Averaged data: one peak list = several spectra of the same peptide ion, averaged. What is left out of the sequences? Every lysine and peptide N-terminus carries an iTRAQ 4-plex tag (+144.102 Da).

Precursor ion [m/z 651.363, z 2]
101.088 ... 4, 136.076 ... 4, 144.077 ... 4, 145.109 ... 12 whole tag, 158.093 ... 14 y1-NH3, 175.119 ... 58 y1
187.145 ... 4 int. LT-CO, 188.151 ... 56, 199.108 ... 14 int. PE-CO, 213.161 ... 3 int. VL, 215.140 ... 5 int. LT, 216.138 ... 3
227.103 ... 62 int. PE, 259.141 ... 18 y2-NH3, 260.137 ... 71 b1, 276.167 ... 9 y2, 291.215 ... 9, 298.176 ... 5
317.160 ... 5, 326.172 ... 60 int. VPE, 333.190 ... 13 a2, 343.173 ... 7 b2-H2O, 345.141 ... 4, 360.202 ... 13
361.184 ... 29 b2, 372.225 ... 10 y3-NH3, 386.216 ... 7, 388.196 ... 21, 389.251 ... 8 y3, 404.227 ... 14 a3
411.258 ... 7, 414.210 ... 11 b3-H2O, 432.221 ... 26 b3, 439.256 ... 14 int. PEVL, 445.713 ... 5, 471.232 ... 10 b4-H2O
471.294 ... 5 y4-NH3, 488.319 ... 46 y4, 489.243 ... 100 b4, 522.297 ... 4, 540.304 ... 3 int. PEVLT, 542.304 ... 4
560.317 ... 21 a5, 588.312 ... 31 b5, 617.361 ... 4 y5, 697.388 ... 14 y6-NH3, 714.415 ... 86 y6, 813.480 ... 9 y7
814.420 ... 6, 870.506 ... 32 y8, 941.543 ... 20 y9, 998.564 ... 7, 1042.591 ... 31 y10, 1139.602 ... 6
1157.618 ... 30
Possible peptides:
* DTAGVPEVLTR (confidence 99%)
PTMs: only the fixed ones | Formula: C53[13C]3H96N15[15N]O19 | Intensity explained: 81% | Bond coverage: 10 of 10 | From protein: Probable plastid-lipid-associated protein 9, chloroplastic (PAP9, Q9M2P7)

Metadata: Species of origin: Arabidopsis thaliana. Ion dissociation was performed by HCD.